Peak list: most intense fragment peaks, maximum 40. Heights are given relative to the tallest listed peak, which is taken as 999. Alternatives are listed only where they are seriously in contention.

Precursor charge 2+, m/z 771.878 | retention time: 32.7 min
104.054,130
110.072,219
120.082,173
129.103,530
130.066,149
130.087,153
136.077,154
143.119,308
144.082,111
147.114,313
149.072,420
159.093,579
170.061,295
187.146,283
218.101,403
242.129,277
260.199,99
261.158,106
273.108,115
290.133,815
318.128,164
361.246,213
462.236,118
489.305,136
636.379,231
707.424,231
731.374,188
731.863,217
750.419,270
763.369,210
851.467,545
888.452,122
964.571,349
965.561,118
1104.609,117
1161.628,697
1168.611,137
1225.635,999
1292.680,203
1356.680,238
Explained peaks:
y11+: 1225.635
a2+: 290.133
y11-CH4SO+: 1161.628
Imm-W: 159.093
y7+: 851.467
y1-H2O+: 129.103
y1+: 147.114
y6+: 750.419
y12+: 1356.680
y5+: 636.379
y3+: 361.246
p-NH3++: 763.369
y12-CH4SO+: 1292.680
Imm-F: 120.082
b2+: 318.128
y1-NH3+: 130.087
y10+: 1168.611
y4+: 489.305
Imm-M: 104.054
y10-CH4SO+: 1104.609
y2+: 260.199
Top candidate: WMGGM[Oxidation]LTNFQTIK
Chance of being right: 99%
Modifications: oxidation on M5
Explained intensity: 62%
Protein match: Small ribosomal subunit protein uS2 (rpsB, A0A4P6HGZ6)

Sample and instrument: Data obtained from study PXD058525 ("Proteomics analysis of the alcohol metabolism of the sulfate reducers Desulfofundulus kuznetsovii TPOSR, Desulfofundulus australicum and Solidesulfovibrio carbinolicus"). Experimental condition: material: cells; genotype: wild type; treatment: electron donor: methanol; dose: 20 mM; medium: sulfate basal medium with cobalt and vitamin B12; time: mid-exponential phase. Digestion of the proteins employed trypsin. Instrument = Orbitrap Exploris 480; fragmentation = HCD.